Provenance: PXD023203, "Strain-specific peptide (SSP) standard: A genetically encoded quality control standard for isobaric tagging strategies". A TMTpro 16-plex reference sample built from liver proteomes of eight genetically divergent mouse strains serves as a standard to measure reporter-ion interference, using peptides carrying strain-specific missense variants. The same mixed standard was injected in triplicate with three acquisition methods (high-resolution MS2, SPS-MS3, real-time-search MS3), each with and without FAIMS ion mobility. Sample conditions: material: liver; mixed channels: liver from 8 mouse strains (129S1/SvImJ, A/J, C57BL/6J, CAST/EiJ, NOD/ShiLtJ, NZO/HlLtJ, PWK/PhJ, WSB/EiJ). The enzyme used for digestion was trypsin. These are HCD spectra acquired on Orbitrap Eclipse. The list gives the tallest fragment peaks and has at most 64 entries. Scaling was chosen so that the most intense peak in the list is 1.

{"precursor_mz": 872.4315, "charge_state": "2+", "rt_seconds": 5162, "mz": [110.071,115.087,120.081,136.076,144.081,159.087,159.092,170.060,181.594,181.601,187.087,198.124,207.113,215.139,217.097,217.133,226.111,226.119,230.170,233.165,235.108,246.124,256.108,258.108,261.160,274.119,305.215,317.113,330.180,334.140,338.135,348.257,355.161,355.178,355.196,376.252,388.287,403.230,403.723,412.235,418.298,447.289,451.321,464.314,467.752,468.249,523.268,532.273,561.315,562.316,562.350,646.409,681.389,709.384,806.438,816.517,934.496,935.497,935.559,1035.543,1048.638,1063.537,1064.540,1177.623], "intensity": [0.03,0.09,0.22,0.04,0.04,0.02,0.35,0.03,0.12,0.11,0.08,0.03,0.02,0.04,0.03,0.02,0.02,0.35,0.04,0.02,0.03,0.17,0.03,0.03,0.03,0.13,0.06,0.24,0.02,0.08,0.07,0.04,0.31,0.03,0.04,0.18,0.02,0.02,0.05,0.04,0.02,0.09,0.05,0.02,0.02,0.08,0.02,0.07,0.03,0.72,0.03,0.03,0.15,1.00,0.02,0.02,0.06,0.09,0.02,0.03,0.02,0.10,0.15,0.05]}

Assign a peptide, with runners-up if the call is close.
(+304.21)-AADFPQELFSWE
Posterior probability: 99%
Other possibilities: none in contention

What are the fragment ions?
709.384  b4
562.316  b3
159.092  imm(W)
226.119  internal-PQ
355.161  internal-PQE
120.081  imm(F)
376.252  b1
246.124  internal-SW-CO
681.389  a4
274.119  internal-SW
1063.537  b7
447.289  b2
334.140  y2
468.249  internal-PQEL
305.215  cleaved tag
934.496  b6
348.257  a1
258.108  internal-QE
235.108  internal-FS
198.124  internal-PQ-CO
217.097  internal-FS-H2O
256.108  internal-SW-H2O
1035.543  a7
261.160  internal-LF
207.113  internal-FS-CO
806.438  b5
233.165  internal-LF-CO

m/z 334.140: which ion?
The peak at m/z 334.140 is y2: the last 2 residues (WE), charge 1+.

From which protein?
Sulfotransferase 2A8 (Sult2a8, Q8BGL3), residues 271 to 282.

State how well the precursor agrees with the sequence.
The calculated m/z equals 872.4311; accordingly, the error equals +0.5 ppm.

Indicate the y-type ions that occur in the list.
y2.